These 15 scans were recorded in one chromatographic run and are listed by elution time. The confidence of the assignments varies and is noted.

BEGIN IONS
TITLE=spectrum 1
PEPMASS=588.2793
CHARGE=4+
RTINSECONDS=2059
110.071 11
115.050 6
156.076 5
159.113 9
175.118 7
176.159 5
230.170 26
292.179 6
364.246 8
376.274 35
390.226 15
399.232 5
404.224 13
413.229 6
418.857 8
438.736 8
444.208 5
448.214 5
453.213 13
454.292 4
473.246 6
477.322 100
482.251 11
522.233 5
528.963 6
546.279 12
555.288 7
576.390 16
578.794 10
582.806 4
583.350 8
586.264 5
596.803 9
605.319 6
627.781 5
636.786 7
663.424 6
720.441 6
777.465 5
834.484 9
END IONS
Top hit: (+229.16)-GRAS(+79.97)SHSSQT(+79.97)QGGGSVTK(+229.16)
Certainty: 55%
Competing matches: (+229.16)-GRAS(+79.97)SHSS(+79.97)QTQGGGSVTK(+229.16), probability 20%; (+229.16)-GRAS(+79.97)SHS(+79.97)SQTQGGGSVTK(+229.16), probability 15%
Too few site-determining ions to place the modification firmly.
Ion assignments for the leading candidate:
  110.07 imm(H)
  115.05 int(GG)
  230.17 tag ion
  292.18 b4-H3PO4^2+
  376.27 y1
  404.22 b6-H3PO4^2+
  444.21 b6-H2O^2+
  453.21 b6^2+
  477.32 y2
  555.29 b9-H3PO4^2+
  576.39 y3
  583.35 b4-H3PO4
  663.42 y4
  720.44 y5
  777.47 y6
  834.48 y7

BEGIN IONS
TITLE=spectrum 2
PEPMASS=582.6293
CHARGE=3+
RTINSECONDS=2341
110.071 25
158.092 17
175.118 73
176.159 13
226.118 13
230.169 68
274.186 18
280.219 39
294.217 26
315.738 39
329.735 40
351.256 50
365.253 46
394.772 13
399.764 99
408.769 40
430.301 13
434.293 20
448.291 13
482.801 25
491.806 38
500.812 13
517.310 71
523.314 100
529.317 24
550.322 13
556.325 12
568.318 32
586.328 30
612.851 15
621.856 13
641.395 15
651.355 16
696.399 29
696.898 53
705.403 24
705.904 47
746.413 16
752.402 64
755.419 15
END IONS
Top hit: (+229.16)-K(+229.16)AAS(+79.97)PSPQS(+79.97)VR
Certainty: 65%
Competing matches: (+229.16)-K(+229.16)AAS(+79.97)PS(+79.97)PQSVR, probability 35%
Too few site-determining ions to place the modification firmly.
Ion assignments for the leading candidate:
  158.09 y1-NH3
  175.12 y1
  230.17 tag ion
  274.19 y2
  294.22 b1^2+
  329.74 b2^2+
  365.25 b3^2+
  399.76 b4-H3PO4^2+
  448.29 b5-H3PO4^2+
  491.81 b6-H3PO4^2+
  568.32 y5-H3PO4
  752.40 y7-H3PO4

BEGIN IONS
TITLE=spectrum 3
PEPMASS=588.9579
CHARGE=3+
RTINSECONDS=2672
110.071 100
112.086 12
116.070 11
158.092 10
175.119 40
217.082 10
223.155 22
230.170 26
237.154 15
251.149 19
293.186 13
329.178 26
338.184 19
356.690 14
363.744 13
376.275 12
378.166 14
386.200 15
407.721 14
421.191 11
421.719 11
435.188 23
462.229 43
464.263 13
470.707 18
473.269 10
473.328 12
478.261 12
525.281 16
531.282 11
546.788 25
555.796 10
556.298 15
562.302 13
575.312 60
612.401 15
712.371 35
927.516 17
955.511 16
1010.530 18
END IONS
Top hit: (+229.16)-SRS(+79.97)DNALHLASER
Certainty: 60%
Competing matches: (+229.16)-S(+79.97)RSDNALHLASER, probability 35%
Too few site-determining ions to place the modification firmly.
Ion assignments for the leading candidate:
  110.07 imm(H)
  112.09 imm(R-NH3)
  158.09 y1-NH3
  175.12 y1
  217.08 int(SE)
  223.16 int(LH-CO)
  230.17 tag ion
  237.15 b2^2+
  251.15 int(LH)
  329.18 b4-H3PO4^2+
  356.69 y6^2+
  378.17 b4^2+
  386.20 b5-H3PO4^2+
  421.72 b6-H3PO4^2+
  435.19 b5^2+
  462.23 y4
  470.71 b6^2+
  478.26 b7-H3PO4^2+
  546.79 b8-H3PO4^2+
  556.30 prec-H3PO4^3+
  575.31 y5
  712.37 y6
  955.51 b7-H3PO4
  1010.53 y9

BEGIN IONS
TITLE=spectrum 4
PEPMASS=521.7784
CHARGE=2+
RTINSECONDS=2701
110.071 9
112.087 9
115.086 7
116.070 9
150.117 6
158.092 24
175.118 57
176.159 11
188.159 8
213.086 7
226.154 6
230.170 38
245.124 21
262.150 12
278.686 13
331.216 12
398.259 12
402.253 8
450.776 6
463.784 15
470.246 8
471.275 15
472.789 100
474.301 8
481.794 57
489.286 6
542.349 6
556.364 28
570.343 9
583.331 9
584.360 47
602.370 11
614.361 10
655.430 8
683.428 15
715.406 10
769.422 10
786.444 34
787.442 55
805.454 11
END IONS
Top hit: (+229.16)-TAS(+79.97)LVSR
Certainty: 98%
Calculated monoisotopic mass: 1041.5423 Da
Precursor error: -0.0 ppm
Backbone bonds with an ion: 5 of 6
Residues whose order the peaks leave open: L4-V5
Ion assignments:
  112.09 imm(R-NH3)
  158.09 y1-NH3
  175.12 y1
  230.17 tag ion
  245.12 y2-NH3
  262.15 y2
  331.22 b1
  402.25 b2
  471.28 b3-H3PO4
  472.79 prec-H3PO4^2+
  474.30 y4
  584.36 b4-H3PO4
  614.36 y6-H3PO4
  683.43 b5-H3PO4

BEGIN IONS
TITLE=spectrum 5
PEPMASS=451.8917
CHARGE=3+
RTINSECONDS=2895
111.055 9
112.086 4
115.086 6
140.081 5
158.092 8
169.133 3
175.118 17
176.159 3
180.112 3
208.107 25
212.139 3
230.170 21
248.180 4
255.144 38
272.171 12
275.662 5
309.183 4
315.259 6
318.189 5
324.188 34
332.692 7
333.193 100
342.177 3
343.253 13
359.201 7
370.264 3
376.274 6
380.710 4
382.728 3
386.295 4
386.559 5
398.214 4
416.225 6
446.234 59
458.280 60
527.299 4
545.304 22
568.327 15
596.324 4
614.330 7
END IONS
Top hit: (+229.16)-LDS(+79.97)SPVSSPR
Certainty: 55%
Competing matches: (+229.16)-LDSS(+79.97)PVSSPR, probability 40%
Too few site-determining ions to place the modification firmly.
Ion assignments for the leading candidate:
  112.09 imm(R-NH3)
  158.09 y1-NH3
  175.12 y1
  230.17 tag ion
  255.14 y2-NH3
  272.17 y2
  315.26 a1
  342.18 y3-NH3
  343.25 b1
  359.20 y3
  446.23 y4
  458.28 b2
  527.30 b3-H3PO4
  545.30 y5
  614.33 b4-H3PO4

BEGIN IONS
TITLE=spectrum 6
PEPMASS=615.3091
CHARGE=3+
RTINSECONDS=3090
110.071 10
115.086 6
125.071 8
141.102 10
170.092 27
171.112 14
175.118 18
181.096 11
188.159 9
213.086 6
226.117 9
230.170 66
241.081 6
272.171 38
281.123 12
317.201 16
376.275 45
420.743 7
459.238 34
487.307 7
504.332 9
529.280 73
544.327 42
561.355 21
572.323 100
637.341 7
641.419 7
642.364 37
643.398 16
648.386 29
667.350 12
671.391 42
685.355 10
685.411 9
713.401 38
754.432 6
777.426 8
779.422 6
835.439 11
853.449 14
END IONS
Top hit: (+229.16)-SPDLAPT(+79.97)PAPQSTPR
Certainty: 90%
Competing matches: (+229.16)-SPDLAPTPAPQST(+79.97)PR, probability 5%
Too few site-determining ions to place the modification firmly.
Calculated monoisotopic mass: 1842.9080 Da
Precursor error: -1.4 ppm
Backbone bonds with an ion: 8 of 14
Residues whose order the peaks leave open: P2-D3, P6-T7, P8-A9, P10-T13
Ion assignments for the leading candidate:
  175.12 y1
  230.17 tag ion
  272.17 y2
  317.20 b1
  529.28 b3
  642.36 b4
  667.35 y6-H2O
  685.36 y6
  713.40 b5
  835.44 y8-H2O
  853.45 y8

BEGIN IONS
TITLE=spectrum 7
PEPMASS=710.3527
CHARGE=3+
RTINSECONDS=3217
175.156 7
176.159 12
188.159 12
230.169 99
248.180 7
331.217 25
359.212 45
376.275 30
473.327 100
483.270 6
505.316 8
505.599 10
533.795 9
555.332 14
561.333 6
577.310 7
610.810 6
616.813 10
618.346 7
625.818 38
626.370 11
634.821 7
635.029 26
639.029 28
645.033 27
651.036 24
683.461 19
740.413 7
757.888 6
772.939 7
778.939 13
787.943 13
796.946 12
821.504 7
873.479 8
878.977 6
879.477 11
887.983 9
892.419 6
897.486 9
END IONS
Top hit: (+229.16)-EPVANS(+79.97)RESS(+79.97)PLPK(+229.16)
Certainty: 65%
Competing matches: (+229.16)-EPVANS(+79.97)RES(+79.97)SPLPK(+229.16), probability 15%; (+229.16)-EPVANSRES(+79.97)S(+79.97)PLPK(+229.16), probability 15%
Too few site-determining ions to place the modification firmly.
Ion assignments for the leading candidate:
  230.17 tag ion
  331.22 a1
  359.21 b1
  376.28 y1
  473.33 y2
  483.27 b7-H3PO4^2+
  555.33 b3
  626.37 b4
  683.46 y4
  740.41 b5

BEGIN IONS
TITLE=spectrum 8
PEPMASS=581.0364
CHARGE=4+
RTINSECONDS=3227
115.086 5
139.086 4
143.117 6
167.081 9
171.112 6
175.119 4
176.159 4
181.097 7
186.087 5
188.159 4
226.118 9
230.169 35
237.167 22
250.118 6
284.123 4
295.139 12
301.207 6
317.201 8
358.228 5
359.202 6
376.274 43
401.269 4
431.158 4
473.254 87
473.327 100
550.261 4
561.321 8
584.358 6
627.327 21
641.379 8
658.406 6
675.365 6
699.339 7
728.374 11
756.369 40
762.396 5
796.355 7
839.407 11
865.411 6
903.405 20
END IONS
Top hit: (+229.16)-AGDPGEM(+15.99)PQS(+79.97)PTGLGQPK(+229.16)
Certainty: 85%
Competing matches: (+229.16)-AGDPGEM(+15.99)PQSPT(+79.97)GLGQPK(+229.16), probability 15%
Too few site-determining ions to place the modification firmly.
Calculated monoisotopic mass: 2320.1176 Da
Precursor error: -0.5 ppm
Backbone bonds with an ion: 9 of 17
Residues whose order the peaks leave open: P4-G5, P8-L14, G15-Q16
Ion assignments for the leading candidate:
  143.12 int(GL-CO)
  171.11 int(GL)
  186.09 int(GQ)
  226.12 int(PQ)
  230.17 tag ion
  237.17 y2^2+
  284.12 int(PGE)
  301.21 b1
  358.23 b2
  376.27 y1
  431.16 int(PGEM(+15.99))
  473.25 b3
  473.33 y2
  584.36 y3-NH3
  627.33 b5
  641.38 y4-NH3
  658.41 y4
  728.37 a6
  756.37 b6
  839.41 b7-CH4SO
  903.41 b7

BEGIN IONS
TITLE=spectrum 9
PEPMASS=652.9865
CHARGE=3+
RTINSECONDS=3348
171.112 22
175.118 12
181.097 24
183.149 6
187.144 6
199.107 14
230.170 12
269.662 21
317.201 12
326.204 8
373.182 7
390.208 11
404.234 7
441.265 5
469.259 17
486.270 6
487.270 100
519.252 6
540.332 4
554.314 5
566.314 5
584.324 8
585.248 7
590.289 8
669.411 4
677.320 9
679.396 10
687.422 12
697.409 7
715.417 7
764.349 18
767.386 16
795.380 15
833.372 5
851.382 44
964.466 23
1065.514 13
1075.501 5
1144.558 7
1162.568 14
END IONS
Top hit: (+229.16)-SST(+79.97)PLPTISSSAENTR
Certainty: 95%
Calculated monoisotopic mass: 1955.9404 Da
Precursor error: -1.4 ppm
Backbone bonds with an ion: 13 of 15
Residues whose order the peaks leave open: P4-L5, N14-T15
Ion assignments:
  171.11 int(PT-CO)
  175.12 y1
  181.10 int(PT-H2O)
  199.11 int(PT)
  230.17 tag ion
  317.20 b1
  373.18 y3-NH3
  390.21 y3
  404.23 b2
  487.27 b3-H3PO4
  519.25 y4
  584.32 b4-H3PO4
  585.25 b3
  590.29 y5
  677.32 y6
  697.41 b5-H3PO4
  764.35 y7
  767.39 a5
  795.38 b5
  833.37 y8-H2O
  851.38 y8
  964.47 y9
  1065.51 y10
  1144.56 y11-H2O
  1162.57 y11

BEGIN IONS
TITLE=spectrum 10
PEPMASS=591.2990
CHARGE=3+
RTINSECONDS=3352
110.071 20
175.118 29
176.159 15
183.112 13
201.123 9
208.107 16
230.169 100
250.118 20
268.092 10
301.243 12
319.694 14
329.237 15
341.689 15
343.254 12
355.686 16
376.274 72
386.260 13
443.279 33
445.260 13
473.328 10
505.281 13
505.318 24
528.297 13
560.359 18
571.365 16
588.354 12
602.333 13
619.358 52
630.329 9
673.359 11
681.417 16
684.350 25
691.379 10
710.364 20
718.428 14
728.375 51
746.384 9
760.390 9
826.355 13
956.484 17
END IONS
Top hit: (+229.16)-VGGTS(+79.97)DVEVNEK(+229.16)
Certainty: 65%
Competing matches: (+229.16)-VGGT(+79.97)SDVEVNEK(+229.16), probability 35%
Too few site-determining ions to place the modification firmly.
Ion assignments for the leading candidate:
  230.17 tag ion
  301.24 a1
  329.24 b1
  376.27 y1
  386.26 b2
  443.28 b3
  505.32 y2
  602.33 y3-NH3
  619.36 y3
  718.43 y4
  728.38 b6-H3PO4
  826.36 b6
  956.48 b8-H3PO4

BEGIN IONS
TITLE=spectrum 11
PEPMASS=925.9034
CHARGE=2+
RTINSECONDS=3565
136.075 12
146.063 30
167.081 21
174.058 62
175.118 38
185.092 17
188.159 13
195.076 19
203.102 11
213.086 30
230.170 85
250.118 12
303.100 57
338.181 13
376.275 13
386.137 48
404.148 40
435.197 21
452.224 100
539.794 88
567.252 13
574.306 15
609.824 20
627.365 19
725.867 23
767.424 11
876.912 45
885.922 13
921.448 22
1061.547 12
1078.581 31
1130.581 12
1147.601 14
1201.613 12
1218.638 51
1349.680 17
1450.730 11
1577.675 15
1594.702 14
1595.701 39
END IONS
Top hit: (+42.01)-METMAS(+79.97)PGK(+229.16)DNYR
Certainty: 99%
Calculated monoisotopic mass: 1849.7943 Da
Precursor error: -1.1 ppm
Backbone bonds with an ion: 8 of 12
Residues whose order the peaks leave open: M4-S6, P7-K9
Ion assignments:
  136.08 imm(Y)
  146.06 a1
  174.06 b1
  175.12 y1
  230.17 tag ion
  303.10 b2
  338.18 y2
  386.14 b3-H2O
  404.15 b3
  435.20 y3-NH3
  452.22 y3
  539.79 y7^2+
  567.25 y4
  574.31 y8-H3PO4^2+
  609.82 y9-H3PO4^2+
  627.37 int(PGK(+229.16)D)
  725.87 y11-H3PO4^2+
  876.91 prec-H3PO4^2+
  1061.55 y7-NH3
  1078.58 y7
  1147.60 y8-H3PO4
  1218.64 y9-H3PO4
  1349.68 y10-H3PO4
  1450.73 y11-H3PO4

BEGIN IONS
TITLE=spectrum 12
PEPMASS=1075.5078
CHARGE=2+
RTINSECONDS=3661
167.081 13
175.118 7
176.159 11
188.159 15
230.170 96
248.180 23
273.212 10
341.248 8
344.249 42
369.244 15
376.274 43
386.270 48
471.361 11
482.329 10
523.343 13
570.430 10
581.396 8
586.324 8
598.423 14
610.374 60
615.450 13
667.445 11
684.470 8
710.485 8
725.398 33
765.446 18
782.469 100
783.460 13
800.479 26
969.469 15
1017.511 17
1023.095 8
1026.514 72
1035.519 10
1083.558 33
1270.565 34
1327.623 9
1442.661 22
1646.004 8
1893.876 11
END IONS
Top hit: (+229.16)-RIVS(+79.97)DGEDEDDSFK(+229.16)
Certainty: 99%
Calculated monoisotopic mass: 2148.9982 Da
Precursor error: +1.3 ppm
Backbone bonds with an ion: 8 of 13
Residues whose order the peaks leave open: I2-V3, S4-D5, G6-D8, E9-D10
Ion assignments:
  230.17 tag ion
  376.27 y1
  386.27 b1
  471.36 a2
  482.33 b2-NH3
  523.34 y2
  570.43 a3
  581.40 b3-NH3
  598.42 b3
  610.37 y3
  667.45 b4-H3PO4
  725.40 y4
  782.47 b5-H3PO4
  969.47 y6
  1026.51 prec-H3PO4^2+
  1083.56 b8-H3PO4
  1270.57 y9
  1327.62 b10-H3PO4
  1442.66 b11-H3PO4

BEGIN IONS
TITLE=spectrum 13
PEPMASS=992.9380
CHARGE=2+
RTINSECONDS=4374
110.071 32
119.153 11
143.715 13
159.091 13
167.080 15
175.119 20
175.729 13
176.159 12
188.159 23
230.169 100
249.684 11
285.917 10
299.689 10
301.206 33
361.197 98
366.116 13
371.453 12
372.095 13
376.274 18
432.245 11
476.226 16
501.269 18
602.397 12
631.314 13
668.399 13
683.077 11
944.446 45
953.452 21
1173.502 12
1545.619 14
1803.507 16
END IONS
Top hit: (+229.16)-AMS(+79.97)EVTSLHEDDWR
Certainty: 80%
Ion assignments:
  110.07 imm(H)
  159.09 imm(W)
  175.12 y1
  230.17 tag ion
  301.21 b1
  361.20 y2
  432.25 b2
  476.23 y3
  501.27 b3-H3PO4

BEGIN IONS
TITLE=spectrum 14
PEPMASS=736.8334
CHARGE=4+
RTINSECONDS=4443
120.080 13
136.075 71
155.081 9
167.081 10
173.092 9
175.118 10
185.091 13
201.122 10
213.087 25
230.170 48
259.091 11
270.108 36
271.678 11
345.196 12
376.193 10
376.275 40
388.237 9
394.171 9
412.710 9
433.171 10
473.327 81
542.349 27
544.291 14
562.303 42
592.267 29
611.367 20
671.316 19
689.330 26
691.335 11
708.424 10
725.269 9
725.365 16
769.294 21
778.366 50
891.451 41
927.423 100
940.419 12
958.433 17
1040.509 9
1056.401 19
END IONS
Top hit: (+229.16)-SASSYSDIEEIAT(+79.97)PDSSAPSS(+79.97)PK(+229.16)
Certainty: 45%
Competing matches: (+229.16)-SASSYSDIEEIATPDSS(+79.97)APSS(+79.97)PK(+229.16), probability 20%; (+229.16)-SASSYSDIEEIATPDS(+79.97)SAPSS(+79.97)PK(+229.16), probability 20%
Too few site-determining ions to place the modification firmly.
Ion assignments for the leading candidate:
  136.08 imm(Y)
  167.08 int(PS-H2O)
  185.09 int(PS)
  213.09 int(PD)
  230.17 tag ion
  259.09 int(EE)
  271.68 y3-H3PO4^2+
  376.28 y1
  388.24 b2
  412.71 y5^2+
  473.33 y2
  542.35 y3-H3PO4
  544.29 b4-H2O
  562.30 b4
  725.37 b5
  927.42 b7
  1040.51 b8

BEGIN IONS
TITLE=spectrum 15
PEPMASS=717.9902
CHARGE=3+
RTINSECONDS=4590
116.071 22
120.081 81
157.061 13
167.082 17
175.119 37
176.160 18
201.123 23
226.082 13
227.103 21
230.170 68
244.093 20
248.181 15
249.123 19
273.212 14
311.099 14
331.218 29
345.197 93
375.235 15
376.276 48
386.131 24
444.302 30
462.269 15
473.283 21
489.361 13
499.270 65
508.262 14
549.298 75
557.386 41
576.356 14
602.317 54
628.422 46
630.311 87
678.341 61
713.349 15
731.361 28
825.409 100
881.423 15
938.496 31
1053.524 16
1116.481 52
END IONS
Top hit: (+229.16)-DPGMTGS(+79.97)SGDIFESSSLR
Certainty: 70%
Competing matches: (+229.16)-DPGMTGSS(+79.97)GDIFESSSLR, probability 30%
Too few site-determining ions to place the modification firmly.
Ion assignments for the leading candidate:
  120.08 imm(F)
  175.12 y1
  201.12 int(SL)
  230.17 tag ion
  345.20 b1
  375.24 y3
  462.27 y4
  499.27 b3
  549.30 y5
  602.32 a4
  630.31 b4
  678.34 y6
  713.35 b5-H2O
  731.36 b5
  825.41 y7
  938.50 y8
  1053.52 y9
  1116.48 b10-H3PO4

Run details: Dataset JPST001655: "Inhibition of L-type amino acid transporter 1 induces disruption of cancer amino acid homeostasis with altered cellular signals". The sample was taken from Homo sapiens. Tryptic phosphopeptides enriched by Fe(III)-IMAC, TMT 10-plex labeled, mixed, high pH C18 fractionated; nano LC-MS/MS on Q Exactive, MS2-based TMT quantitation. Sample details: material: biliary tract cancer cells; strain: KKU-055; time: 30 min; extract: Fe(III)-IMAC phosphopeptide enrichment. Enzymatic digestion was performed using trypsin. The experiment used Q Exactive as its mass spectrometer.